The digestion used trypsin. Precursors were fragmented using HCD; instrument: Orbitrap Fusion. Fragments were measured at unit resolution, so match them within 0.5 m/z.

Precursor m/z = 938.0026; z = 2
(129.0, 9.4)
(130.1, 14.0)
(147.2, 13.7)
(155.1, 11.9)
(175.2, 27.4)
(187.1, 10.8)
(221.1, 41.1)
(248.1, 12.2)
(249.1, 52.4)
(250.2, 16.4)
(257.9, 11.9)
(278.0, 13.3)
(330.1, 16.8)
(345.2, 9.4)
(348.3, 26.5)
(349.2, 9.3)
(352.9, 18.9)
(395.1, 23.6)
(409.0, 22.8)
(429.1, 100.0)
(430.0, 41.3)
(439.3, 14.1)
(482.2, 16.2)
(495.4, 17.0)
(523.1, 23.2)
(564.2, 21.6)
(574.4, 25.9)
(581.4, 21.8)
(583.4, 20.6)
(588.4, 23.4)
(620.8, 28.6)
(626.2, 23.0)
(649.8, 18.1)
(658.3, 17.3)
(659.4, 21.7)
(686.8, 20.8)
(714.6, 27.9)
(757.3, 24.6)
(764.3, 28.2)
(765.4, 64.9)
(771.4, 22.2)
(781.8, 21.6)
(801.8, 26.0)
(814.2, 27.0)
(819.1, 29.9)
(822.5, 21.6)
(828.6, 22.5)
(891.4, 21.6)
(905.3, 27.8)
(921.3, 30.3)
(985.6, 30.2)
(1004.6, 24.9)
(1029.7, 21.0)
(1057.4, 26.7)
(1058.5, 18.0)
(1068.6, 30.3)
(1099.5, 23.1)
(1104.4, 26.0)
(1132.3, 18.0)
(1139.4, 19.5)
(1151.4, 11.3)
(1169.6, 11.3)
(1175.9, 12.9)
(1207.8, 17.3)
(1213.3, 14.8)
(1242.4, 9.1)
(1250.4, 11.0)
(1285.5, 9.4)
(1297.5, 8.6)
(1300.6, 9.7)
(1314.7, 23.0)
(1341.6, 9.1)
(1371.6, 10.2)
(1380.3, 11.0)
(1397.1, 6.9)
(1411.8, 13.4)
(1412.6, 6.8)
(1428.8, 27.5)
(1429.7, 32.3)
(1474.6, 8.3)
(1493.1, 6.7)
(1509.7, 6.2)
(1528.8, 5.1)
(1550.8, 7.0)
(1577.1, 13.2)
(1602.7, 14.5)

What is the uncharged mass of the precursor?
In daltons, 1873.991, from (m/z − 1.00728) × 2.

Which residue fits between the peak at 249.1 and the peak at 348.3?
Peak-to-peak difference 99.2; matches valine (V), residue mass 99.1.

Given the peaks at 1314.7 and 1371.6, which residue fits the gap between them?
The observed gap, 56.9, agrees with the residue mass of glycine (G), 57.0.

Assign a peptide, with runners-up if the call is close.
TFVVGGNTDVKVTQPGQK
Conf.: 99%

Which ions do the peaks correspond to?
147.2 -> y(1), 221.1 -> a(2), 249.1 -> b(2), 330.1 -> b(3)-H2O, 348.3 -> b(3), 429.1 -> y(4), 658.3 -> y(6) or b(7)-NH3, 757.3 -> y(7), 814.2 -> y(16)++, 891.4 -> b(9), 1099.5 -> y(10), 1300.6 -> b(13)-H2O, 1314.7 -> y(12), 1371.6 -> y(13), 1429.7 -> b(14)-NH3, 1509.7 -> y(15)-H2O

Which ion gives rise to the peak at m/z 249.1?
The peak at m/z 249.1 belongs to b(2), i.e. the first 2 residues (TF), charge 1+.

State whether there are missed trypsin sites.
After K11; 1 in total.